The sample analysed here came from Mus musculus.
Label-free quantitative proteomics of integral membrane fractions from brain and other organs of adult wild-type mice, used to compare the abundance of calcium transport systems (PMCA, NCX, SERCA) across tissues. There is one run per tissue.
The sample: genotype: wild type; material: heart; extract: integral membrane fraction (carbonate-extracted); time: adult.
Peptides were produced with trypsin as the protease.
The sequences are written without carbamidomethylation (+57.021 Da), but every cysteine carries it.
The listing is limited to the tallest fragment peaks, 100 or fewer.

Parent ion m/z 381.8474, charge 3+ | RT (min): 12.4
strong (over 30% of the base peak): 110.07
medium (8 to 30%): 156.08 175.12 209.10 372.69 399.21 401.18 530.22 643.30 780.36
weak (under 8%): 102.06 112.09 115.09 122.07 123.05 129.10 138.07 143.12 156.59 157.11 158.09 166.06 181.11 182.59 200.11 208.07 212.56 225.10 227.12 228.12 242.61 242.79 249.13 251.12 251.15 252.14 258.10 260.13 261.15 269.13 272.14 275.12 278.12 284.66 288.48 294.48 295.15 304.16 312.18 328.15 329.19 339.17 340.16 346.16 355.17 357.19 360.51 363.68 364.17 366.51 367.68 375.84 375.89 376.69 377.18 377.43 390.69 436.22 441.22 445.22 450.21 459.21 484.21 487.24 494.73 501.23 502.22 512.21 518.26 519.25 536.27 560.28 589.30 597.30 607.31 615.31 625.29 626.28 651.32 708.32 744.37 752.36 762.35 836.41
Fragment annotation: 156.08: y1, 227.12: y2, 364.17: y3, 182.59: y3++, 501.23: y4, 251.12: y4++, 401.18: b3, 530.22: b4, 643.30: b5, 780.36: b6, 390.69: b6++, 459.21: b7++, 494.73: b8++, 138.07: y1-H2O, 209.10: y2-H2O, 346.16: y3-H2O, 269.13: b2-NH3, 512.21: b4-H2O, 625.29: b5-H2O, 626.28: b5-NH3, 762.35: b6-H2O, 450.21: b7-H2O++, 102.06: a1, 502.22: a4, 615.31: a5, 752.36: a6, 375.84: prec-H2O+++, 272.14: int RD, 275.12: int HH, 110.07: Imm-H, 112.09: Imm-R-NH3
Matches:
1) ERDELHHAH: 0.99
Precursor neutral mass: 1142.520 Da
Termini: one end was not made by the enzyme